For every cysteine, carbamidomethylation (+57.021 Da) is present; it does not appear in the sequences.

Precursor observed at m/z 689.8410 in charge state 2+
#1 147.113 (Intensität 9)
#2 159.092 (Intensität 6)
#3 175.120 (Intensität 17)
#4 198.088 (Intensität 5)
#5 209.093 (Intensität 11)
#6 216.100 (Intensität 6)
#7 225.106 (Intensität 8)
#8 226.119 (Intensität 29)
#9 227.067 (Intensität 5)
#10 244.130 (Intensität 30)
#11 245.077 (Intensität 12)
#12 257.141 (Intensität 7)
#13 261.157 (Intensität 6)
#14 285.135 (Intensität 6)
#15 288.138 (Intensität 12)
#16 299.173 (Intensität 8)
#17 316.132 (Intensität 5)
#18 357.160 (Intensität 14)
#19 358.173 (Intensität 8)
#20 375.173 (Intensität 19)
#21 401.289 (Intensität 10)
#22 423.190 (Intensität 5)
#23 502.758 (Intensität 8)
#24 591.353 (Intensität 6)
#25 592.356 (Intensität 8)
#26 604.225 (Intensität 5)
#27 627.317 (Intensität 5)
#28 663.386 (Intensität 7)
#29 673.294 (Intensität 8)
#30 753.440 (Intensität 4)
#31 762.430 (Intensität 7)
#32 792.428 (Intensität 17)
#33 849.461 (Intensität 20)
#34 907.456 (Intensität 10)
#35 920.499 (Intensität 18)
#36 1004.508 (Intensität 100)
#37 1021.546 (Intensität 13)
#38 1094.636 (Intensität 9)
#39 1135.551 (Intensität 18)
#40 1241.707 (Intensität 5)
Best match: DKMPDEFDILR
Confidence in the match: 99%
Could also be: none
Molecular formula: C60H95N15O20S
Calculated monoisotopic mass: 1377.6599 Da
Share of listed intensity explained: 56%
Cleavages seen: 7 of 10
From protein: Uncharacterized protein (692619, A0A8R2M5A9)
Protein's organism: Bombyx mori
Identified fragments:
#1 147.113 (Intensität 9) ?
#2 159.092 (Intensität 6) ?
#3 175.120 (Intensität 17) y1
#4 198.088 (Intensität 5) ?
#5 209.093 (Intensität 11) ?
#6 216.100 (Intensität 6) ?
#7 225.106 (Intensität 8) ?
#8 226.119 (Intensität 29) b2-H2O
#9 227.067 (Intensität 5) ?
#10 244.130 (Intensität 30) b2
#11 245.077 (Intensität 12) ?
#12 257.141 (Intensität 7) ?
#13 261.157 (Intensität 6) ?
#14 285.135 (Intensität 6) ?
#15 288.138 (Intensität 12) ?
#16 299.173 (Intensität 8) ?
#17 316.132 (Intensität 5) ?
#18 357.160 (Intensität 14) b3-H2O
#19 358.173 (Intensität 8) ?
#20 375.173 (Intensität 19) b3
#21 401.289 (Intensität 10) y3
#22 423.190 (Intensität 5) ?
#23 502.758 (Intensität 8) y8²⁺
#24 591.353 (Intensität 6) ?
#25 592.356 (Intensität 8) ?
#26 604.225 (Intensität 5) int(PDEFD)
#27 627.317 (Intensität 5) ?
#28 663.386 (Intensität 7) y5
#29 673.294 (Intensität 8) ?
#30 753.440 (Intensität 4) ?
#31 762.430 (Intensität 7) ?
#32 792.428 (Intensität 17) y6
#33 849.461 (Intensität 20) ?
#34 907.456 (Intensität 10) y7
#35 920.499 (Intensität 18) ?
#36 1004.508 (Intensität 100) y8
#37 1021.546 (Intensität 13) ?
#38 1094.636 (Intensität 9) ?
#39 1135.551 (Intensität 18) y9
#40 1241.707 (Intensität 5) ?
Probably mixed in: EDLTASAQQFLR/2 at m/z 689.85, with b2 245.077, y6 762.430, y7 849.461, y8 920.499, y9 1021.546

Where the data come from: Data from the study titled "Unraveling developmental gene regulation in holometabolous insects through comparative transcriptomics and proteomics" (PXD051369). The sample was sourced from Bombyx mori. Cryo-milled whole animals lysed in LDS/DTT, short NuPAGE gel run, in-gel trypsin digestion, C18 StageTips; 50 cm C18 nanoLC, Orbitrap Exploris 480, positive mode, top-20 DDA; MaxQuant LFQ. The sample: material: whole animal; time: pupa, day 3 post-pupation; stage: pupa. Protease for the digest: trypsin. Fragmentation by HCD; spectra measured on Orbitrap Exploris 480.